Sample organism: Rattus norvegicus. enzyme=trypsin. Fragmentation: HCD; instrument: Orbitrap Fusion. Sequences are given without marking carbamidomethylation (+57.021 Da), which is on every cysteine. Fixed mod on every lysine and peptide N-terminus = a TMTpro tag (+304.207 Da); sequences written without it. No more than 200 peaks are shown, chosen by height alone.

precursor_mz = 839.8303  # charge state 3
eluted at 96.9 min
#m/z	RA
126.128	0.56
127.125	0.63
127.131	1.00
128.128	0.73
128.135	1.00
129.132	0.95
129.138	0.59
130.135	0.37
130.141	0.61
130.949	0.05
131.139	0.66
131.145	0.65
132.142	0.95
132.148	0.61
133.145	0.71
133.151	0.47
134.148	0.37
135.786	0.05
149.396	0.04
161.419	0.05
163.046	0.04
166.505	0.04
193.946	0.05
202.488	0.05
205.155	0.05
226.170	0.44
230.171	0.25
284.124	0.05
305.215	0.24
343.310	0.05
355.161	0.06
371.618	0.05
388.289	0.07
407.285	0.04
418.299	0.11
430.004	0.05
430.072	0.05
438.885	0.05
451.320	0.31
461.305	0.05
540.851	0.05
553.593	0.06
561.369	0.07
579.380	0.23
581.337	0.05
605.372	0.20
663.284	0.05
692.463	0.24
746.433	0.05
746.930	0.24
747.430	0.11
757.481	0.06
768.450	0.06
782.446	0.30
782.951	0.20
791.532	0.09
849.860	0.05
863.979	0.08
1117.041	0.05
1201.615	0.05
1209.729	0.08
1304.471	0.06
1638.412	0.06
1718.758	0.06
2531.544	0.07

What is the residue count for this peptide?
A total of 14 residues.

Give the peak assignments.
126.128: reporter ion | 127.125: reporter ion | 127.131: reporter ion | 128.128: reporter ion | 128.135: reporter ion | 129.132: reporter ion | 129.138: reporter ion | 130.135: reporter ion | 130.141: reporter ion | 131.139: reporter ion | 131.145: reporter ion | 132.142: reporter ion | 132.148: reporter ion | 133.145: reporter ion | 133.151: reporter ion | 134.148: reporter ion | 284.124: int EPG | 305.215: cleaved tag | 355.161: int PGEA | 418.299: b1+ | 451.320: y1+ | 540.851: b4++ | 561.369: y2-H2O+ | 579.380: y2+ | 605.372: b5++ | 692.463: y3+ | 746.930: b8++ | 747.430: b8++ 13C | 782.446: b9++ | 782.951: b9++ 13C | 791.532: y4+ | 863.979: b10++ | 1209.729: b5+

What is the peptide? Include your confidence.
LKETEPGEAYVIQK
Reliability: very high